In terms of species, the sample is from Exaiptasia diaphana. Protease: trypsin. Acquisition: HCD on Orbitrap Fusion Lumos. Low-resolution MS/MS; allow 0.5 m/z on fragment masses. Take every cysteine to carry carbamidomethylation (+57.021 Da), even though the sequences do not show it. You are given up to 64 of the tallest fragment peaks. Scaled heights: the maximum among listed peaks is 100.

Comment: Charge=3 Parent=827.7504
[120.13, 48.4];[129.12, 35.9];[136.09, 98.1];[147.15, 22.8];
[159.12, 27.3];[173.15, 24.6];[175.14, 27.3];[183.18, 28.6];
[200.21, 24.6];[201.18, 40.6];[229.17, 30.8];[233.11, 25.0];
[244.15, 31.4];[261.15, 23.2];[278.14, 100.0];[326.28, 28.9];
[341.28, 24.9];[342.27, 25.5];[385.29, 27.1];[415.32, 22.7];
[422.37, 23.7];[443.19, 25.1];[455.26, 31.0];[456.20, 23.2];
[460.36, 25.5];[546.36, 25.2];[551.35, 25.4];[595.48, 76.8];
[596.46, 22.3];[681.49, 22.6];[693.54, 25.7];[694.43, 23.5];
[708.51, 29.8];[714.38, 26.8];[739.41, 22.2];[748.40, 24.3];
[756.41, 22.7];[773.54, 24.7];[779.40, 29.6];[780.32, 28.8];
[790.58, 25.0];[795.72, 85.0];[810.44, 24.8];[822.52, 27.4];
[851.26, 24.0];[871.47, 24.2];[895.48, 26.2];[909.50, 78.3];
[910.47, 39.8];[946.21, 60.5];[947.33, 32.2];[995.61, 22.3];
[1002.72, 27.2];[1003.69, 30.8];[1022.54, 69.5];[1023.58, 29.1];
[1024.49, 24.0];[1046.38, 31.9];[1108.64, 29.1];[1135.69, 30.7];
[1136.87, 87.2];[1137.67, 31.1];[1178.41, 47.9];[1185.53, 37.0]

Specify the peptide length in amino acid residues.
22 residues in total.

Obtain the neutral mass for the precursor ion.
2480.229 Da [(m/z − 1.00728) × 3].

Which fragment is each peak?
147.15	y1
422.37	y3
551.35	y4
693.54	y6
822.52	y7
909.50	y8
1022.54	y9
1135.69	y10
795.72	y14^2
946.21	y17^2
1002.72	y18^2
1046.38	y19^2
773.54	y21^3
278.14	b2
129.12	y1-H2O
681.49	y12-H2O^2
261.15	b2-NH3
120.13	F immonium
136.09	Y immonium
910.47	y8 iso1
1023.58	y9 iso1

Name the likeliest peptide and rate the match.
YNLSLGDEPLDEIISEAAEFKK 0.99